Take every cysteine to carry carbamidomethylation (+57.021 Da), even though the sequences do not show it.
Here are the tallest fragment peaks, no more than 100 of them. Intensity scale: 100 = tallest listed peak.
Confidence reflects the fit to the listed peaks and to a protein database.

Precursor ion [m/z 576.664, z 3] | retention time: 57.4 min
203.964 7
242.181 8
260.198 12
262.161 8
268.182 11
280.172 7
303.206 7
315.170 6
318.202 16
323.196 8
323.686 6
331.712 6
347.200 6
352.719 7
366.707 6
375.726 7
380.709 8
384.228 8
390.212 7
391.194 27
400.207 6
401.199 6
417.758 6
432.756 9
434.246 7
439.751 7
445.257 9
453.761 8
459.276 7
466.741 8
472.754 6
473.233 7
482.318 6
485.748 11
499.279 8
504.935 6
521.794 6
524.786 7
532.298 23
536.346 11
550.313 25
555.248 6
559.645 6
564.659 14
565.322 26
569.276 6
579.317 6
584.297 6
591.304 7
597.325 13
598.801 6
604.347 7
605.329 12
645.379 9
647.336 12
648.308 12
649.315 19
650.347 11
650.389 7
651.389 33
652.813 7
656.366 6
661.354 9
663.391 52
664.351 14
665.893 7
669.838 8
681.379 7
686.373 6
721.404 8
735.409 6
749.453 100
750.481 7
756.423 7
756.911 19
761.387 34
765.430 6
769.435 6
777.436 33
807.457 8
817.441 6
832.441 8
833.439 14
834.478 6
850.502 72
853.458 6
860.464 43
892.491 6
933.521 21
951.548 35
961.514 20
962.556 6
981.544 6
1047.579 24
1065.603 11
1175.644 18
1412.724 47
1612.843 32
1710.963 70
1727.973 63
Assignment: HKNLGLNTTVNYILK (0.99)
Modified residues: none
Bonds covered: 8 of 14
From protein: Transporter (SAMN05444388_102590, A0A1M5JLB0)
Stretches of unproven order: H1-G5, Y12-I13, L14-K15
Labelled peaks: y2 at 260.198 | b6-H2O(2+) at 323.196 | b6-NH3(2+) at 323.686 | b7-NH3(2+) at 380.709 | b8(2+) at 439.751 | y9-NH3(2+) at 524.786 | b5-H2O at 532.298 | y4 at 536.346 | b5 at 550.313 | b6-H2O at 645.379 | y5 at 650.389 | b6 at 663.391 | y12-H2O(2+) at 665.893 | b12-NH3(2+) at 669.838 | y6 at 749.453 | b7 at 777.436 | y7 at 850.502 | b8-H2O at 860.464 | y8 at 951.548 | b9-H2O at 961.514 | y9-H2O at 1047.579 | y9 at 1065.603

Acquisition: In terms of species, the sample is from Flavobacterium johnsoniae. Sample details: medium: CYE medium. Peptides were produced with trypsin as the protease. The instrument used was timsTOF Pro.